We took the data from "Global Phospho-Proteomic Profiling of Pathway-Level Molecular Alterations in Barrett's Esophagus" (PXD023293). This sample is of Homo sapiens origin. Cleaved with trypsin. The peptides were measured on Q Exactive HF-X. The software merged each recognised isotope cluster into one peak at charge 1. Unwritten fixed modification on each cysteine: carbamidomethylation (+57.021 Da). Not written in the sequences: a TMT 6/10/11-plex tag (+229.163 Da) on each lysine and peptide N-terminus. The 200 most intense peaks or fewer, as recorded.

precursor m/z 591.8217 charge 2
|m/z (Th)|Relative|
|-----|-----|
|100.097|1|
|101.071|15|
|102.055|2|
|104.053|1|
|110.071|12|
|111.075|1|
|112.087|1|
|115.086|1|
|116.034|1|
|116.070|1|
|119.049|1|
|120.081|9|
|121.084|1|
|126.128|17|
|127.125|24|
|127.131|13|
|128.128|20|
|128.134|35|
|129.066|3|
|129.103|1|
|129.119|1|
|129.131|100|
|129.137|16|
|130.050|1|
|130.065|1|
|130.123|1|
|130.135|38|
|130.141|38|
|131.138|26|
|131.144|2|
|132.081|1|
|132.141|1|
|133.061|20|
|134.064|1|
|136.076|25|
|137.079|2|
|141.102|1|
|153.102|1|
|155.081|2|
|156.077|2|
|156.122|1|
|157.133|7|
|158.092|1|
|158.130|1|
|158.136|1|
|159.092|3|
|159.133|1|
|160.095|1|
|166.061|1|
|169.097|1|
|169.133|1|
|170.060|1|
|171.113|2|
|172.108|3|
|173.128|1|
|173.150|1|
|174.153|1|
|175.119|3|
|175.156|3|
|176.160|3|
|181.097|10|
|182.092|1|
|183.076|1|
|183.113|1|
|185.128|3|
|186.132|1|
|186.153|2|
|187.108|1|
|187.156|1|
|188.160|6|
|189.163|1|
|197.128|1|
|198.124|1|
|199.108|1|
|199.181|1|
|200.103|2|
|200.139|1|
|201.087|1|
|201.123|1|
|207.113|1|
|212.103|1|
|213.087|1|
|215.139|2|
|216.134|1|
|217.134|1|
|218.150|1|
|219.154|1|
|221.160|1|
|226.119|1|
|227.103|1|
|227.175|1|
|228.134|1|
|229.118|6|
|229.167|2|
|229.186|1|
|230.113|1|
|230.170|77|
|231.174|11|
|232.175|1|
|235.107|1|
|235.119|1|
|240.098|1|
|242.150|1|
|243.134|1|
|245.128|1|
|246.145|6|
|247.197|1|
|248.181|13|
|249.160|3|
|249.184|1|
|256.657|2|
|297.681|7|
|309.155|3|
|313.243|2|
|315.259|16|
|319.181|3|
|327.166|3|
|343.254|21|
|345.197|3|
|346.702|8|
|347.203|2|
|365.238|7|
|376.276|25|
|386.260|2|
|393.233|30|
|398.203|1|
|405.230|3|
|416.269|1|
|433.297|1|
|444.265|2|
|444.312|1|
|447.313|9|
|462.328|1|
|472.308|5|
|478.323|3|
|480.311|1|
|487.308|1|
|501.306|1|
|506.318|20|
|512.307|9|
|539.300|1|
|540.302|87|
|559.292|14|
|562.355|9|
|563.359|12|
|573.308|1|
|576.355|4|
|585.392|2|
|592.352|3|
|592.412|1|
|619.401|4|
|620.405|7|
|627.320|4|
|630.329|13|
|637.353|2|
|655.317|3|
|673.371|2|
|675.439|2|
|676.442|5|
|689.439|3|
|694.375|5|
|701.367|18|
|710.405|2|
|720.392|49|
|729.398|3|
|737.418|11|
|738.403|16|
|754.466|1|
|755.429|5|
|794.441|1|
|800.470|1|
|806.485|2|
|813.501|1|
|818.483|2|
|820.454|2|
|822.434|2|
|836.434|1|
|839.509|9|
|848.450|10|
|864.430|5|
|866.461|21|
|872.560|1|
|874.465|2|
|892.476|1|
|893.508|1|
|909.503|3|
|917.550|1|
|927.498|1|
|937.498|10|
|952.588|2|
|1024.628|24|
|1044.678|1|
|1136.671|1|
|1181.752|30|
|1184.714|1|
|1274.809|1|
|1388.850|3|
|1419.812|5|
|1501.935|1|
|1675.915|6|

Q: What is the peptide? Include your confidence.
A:
- YFPTQALN, probability 99%

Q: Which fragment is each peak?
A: 133.061 = y1; 246.145 = y2; 393.233 = b1; 540.302 = b2; 637.353 = b3; 738.403 = b4; 866.461 = b5; 937.498 = b6; 116.034 = y1-NH3; 228.134 = y2-H2O; 229.118 = y2-NH3; 720.392 = b4-H2O; 848.450 = b5-H2O; 365.238 = a1; 512.307 = a2; 710.405 = a4; 909.503 = a6; 309.155 = internal PTQ-H2O; 327.166 = internal PTQ; 398.203 = internal PTQA; 101.071 = imm(Q); 120.081 = imm(F); 136.076 = imm(Y); 230.170 = cleaved tag; 126.128 = tag reporter; 127.125 = tag reporter; 127.131 = tag reporter; 128.128 = tag reporter; 128.134 = tag reporter; 129.131 = tag reporter; 129.137 = tag reporter; 130.135 = tag reporter; 130.141 = tag reporter; 131.138 = tag reporter; 131.144 = tag reporter; 121.084 = imm(F) isotope; 132.141 = tag reporter isotope; 134.064 = y1 isotope; 137.079 = imm(Y) isotope; 231.174 = cleaved tag isotope; 232.175 = cleaved tag 2nd isotope

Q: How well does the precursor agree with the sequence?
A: Calc. m/z 591.8215, error +0.4 ppm.